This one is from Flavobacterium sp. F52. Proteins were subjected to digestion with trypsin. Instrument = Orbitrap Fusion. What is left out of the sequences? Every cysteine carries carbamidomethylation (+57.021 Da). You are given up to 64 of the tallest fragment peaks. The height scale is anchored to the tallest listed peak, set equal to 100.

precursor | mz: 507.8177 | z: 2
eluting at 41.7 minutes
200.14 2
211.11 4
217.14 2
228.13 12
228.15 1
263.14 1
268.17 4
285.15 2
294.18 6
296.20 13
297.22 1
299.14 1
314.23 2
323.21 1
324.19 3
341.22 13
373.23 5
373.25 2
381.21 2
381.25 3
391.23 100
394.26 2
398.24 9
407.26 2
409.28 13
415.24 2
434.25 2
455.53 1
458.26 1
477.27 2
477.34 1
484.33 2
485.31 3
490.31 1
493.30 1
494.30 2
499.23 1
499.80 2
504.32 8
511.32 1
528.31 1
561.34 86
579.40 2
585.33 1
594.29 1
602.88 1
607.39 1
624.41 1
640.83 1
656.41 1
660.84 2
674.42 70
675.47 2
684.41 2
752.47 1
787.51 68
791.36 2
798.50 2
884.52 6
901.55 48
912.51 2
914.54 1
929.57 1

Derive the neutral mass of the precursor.
By the relation M = (m/z − 1.00728) × 2, M is 1013.621 Da.

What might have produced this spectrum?
INLIGLPFK
Match probability: 99%

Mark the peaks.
{"a2": 200.14, "b2": 228.13, "internal GLP": 268.17, "y2": 294.18, "b3-H2O": 323.21, "b3-NH3": 324.19, "b3": 341.22, "internal IGLP": 381.25, "y3": 391.23, "y7^2": 394.26, "internal NLIG": 398.24, "b5-NH3": 494.30, "y4": 504.32, "b5": 511.32, "y5": 561.34, "b6": 624.41, "y6": 674.42, "y7": 787.51, "y8-NH3": 884.52, "y8": 901.55}

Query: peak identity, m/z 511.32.
Peak m/z 511.32 -> b5: the first 5 residues (INLIG), charge 1+.

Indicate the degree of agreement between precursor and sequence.
With a calculated m/z of 507.8210, the error comes to -6.4 ppm.

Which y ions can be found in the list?
y2, y3, y4, y5, y6, y7 and y8.